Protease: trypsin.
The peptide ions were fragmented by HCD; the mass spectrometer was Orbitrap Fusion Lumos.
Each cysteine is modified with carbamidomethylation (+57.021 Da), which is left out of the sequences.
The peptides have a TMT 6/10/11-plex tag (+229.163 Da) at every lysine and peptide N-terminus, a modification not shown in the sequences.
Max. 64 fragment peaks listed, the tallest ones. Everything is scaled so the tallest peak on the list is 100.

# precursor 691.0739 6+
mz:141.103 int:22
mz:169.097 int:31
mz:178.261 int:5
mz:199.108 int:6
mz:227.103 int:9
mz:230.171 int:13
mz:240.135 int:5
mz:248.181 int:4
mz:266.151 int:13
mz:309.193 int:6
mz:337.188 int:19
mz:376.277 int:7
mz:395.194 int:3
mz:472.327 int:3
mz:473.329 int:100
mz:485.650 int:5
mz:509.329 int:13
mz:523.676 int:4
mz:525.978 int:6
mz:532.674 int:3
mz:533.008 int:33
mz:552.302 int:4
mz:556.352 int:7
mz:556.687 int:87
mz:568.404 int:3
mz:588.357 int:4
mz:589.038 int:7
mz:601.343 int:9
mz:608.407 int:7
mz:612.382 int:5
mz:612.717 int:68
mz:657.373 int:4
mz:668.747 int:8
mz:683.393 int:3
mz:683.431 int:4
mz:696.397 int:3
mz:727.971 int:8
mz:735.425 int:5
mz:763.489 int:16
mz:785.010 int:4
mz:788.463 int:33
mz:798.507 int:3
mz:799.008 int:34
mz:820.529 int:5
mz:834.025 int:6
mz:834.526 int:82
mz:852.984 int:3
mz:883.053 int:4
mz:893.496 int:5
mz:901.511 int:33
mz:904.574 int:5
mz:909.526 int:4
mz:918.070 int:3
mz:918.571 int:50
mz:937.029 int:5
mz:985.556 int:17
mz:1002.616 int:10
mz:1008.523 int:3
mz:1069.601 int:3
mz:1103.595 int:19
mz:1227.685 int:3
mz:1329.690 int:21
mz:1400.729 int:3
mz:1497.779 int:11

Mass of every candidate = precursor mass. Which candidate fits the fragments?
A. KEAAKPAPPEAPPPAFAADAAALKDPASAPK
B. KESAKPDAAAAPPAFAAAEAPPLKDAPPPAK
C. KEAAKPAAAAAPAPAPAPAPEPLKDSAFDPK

Option C. The counts of b and y ions that match are 3 for A, 1 for B and 31 for C.

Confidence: 0.99
Assigned peaks: 376.277 y1+; 473.329 y2+; 588.357 y3+; 735.425 y4+; 893.496 y6+; 1008.523 y7+; 683.393 y8++; 788.463 y10++; 525.978 y10+++; 852.984 y11++; 901.511 y12++; 601.343 y12+++; 937.029 y13++; 985.556 y14++; 657.373 y14+++; 1069.601 y16++; 608.407 b5++; 727.971 b8++; 485.650 b8+++; 763.489 b9++; 509.329 b9+++; 799.008 b10++; 533.008 b10+++; 834.526 b11++; 556.687 b11+++; 883.053 b12++; 589.038 b12+++; 918.571 b13++; 612.717 b13+++; 1002.616 b15++; 668.747 b15+++; 141.103 internal-PA-CO; 169.097 internal-PA; 199.108 internal-PE-CO; 227.103 internal-PE; 240.135 internal-PAA; 266.151 internal-PAP; 337.188 internal-APAP; 395.194 internal-PAPE; 568.404 internal-PLK; 683.431 internal-PLKD; 909.526 internal-PEPLKD; 230.171 whole tag